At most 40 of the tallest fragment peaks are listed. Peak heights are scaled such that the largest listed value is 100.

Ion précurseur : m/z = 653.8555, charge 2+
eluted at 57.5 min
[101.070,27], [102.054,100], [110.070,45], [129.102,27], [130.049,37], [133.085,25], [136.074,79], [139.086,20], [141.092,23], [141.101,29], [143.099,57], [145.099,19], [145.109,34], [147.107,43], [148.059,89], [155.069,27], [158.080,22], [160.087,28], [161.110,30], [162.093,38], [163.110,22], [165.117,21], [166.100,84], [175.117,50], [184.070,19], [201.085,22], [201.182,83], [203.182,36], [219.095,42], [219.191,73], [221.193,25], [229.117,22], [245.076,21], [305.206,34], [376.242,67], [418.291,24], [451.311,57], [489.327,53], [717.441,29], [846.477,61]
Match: [iTRAQ8plex]-ALIDEIEAE [99%]
Modifications: an iTRAQ 8-plex tag on the N-terminus
Chemical formula: C50[13C]7H95N12[15N]O21
Calculated mass: 1305.6971 Da
Mass error: -0.5 ppm
Matched intensity: 30%
Organism: Drosophila melanogaster
Order not fixed by the main ion series: I3-D4, I6-E7
Peaks accounted for: Imm-E = 102.054 | y1-H2O = 130.049 | y1 = 148.059 | y2-H2O = 201.085 | y2 = 219.095 | b1 = 376.242 | b2 = 489.327 | b4 = 717.441 | b5 = 846.477

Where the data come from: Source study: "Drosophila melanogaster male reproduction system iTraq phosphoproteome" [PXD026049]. Species sampled: Drosophila melanogaster. Proteins were cut into peptides with trypsin. MS2 spectra: HCD, acquired on Q Exactive HF.